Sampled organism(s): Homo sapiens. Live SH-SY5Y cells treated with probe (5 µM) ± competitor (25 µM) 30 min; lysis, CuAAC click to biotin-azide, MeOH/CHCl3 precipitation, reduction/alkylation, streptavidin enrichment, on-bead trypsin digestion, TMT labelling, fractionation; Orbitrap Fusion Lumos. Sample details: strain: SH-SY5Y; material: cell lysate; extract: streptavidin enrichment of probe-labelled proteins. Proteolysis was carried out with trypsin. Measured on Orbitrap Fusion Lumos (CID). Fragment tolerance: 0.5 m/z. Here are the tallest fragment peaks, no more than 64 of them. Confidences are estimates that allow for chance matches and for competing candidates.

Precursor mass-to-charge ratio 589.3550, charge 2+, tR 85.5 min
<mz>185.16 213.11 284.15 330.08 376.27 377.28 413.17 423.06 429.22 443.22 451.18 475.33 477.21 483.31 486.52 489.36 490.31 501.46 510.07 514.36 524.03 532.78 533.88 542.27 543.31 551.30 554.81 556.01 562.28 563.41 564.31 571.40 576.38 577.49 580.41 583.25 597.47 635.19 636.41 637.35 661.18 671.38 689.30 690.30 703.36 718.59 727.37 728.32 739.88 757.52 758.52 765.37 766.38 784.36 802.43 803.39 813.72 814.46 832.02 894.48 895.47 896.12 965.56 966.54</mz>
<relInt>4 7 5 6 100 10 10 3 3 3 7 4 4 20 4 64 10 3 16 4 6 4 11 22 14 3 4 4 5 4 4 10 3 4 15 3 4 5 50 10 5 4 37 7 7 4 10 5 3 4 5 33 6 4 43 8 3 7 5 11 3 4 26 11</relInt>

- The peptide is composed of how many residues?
  A total of 8 residues.

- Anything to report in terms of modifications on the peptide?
  Yes. To be listed: a TMT 6/10/11-plex tag on K8.

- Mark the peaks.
    376.27 y_1
  489.36 y_2
  636.41 y_3
  765.37 y_4
  894.48 y_5
  965.56 y_6
  483.31 y_6++
  532.78 y_7++
  213.11 b_2
  284.15 b_3
  413.17 b_4
  542.27 b_5
  689.30 b_6
  802.43 b_7
  671.38 b_6-H2O
  784.36 b_7-H2O
  185.16 a_2
  580.41 prec-H2O++
  377.28 y_1 isotope
  490.31 y_2 isotope
  637.35 y_3 isotope
  690.30 b_6 isotope
  766.38 y_4 isotope
  803.39 b_7 isotope
  895.47 y_5 isotope
  966.54 y_6 isotope

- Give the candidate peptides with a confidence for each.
  IVAEEFLK[TMT6plex] [0.99]